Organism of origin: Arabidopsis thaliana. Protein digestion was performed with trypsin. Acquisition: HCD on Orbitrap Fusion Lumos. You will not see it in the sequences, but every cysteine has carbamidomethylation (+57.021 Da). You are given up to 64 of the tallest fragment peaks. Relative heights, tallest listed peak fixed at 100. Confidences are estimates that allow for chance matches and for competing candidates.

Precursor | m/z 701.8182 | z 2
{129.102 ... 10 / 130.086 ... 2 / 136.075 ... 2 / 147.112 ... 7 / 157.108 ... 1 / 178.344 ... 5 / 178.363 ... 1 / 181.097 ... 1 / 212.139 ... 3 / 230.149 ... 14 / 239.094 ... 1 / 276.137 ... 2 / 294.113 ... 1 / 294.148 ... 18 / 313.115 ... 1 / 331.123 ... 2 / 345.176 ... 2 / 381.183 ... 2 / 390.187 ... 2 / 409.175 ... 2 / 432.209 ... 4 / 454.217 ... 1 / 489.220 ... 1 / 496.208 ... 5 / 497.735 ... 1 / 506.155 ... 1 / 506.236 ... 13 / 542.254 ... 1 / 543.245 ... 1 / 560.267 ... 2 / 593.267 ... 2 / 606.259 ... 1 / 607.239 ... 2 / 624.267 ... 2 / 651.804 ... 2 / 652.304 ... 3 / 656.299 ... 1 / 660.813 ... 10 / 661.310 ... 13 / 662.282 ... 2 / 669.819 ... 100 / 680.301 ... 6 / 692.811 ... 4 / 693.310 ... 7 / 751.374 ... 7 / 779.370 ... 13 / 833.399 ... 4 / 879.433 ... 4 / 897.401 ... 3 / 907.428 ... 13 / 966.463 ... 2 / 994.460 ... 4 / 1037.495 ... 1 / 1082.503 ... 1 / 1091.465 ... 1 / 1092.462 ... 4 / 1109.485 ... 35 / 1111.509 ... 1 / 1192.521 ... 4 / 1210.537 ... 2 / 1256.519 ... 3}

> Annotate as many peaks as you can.
y1 +K = 147.112, y2 +M[Oxidation] = 294.148, y3 +D = 409.175, y4 +S = 496.208, y5 +Q = 624.267, y8 +SSV = 897.401, b4 = 506.236, b5 +S = 593.267, b6 +S = 680.301, b7 +V = 779.370, b7++ = 390.187, b8 +Q = 907.428, b8++ = 454.217, b9 +S = 994.460, b9++ = 497.735, b10 +D = 1109.485, b11 +M[Oxidation] = 1256.519, y1-H2O = 129.102, y1-NH3 = 130.086, y2-CH4SO = 230.149, y2-H2O = 276.137, y3-CH4SO = 345.176, y4-CH4SO = 432.209, y5-CH4SO = 560.267, y5-H2O = 606.259, y5-NH3 = 607.239, y8-CH4SO = 833.399, b6-H2O = 662.282, b7-H2O++ = 381.183, b9-NH3++ = 489.220, b10-H2O = 1091.465, b10-NH3 = 1092.462, b11-CH4SO = 1192.521, a6 = 652.304, a7 = 751.374, a8 = 879.433, a9 = 966.463, parent-CH4SO++ = 669.819, parent-H2O++ = 692.811, parent-NH3++ = 693.310, internal QSD-H2O = 313.115, internal QSD = 331.123

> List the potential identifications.
RFSDSSVQSDM[Oxidation]K
Confidence in the match: firm
Close rivals: none

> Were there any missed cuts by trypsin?
1, located after R1.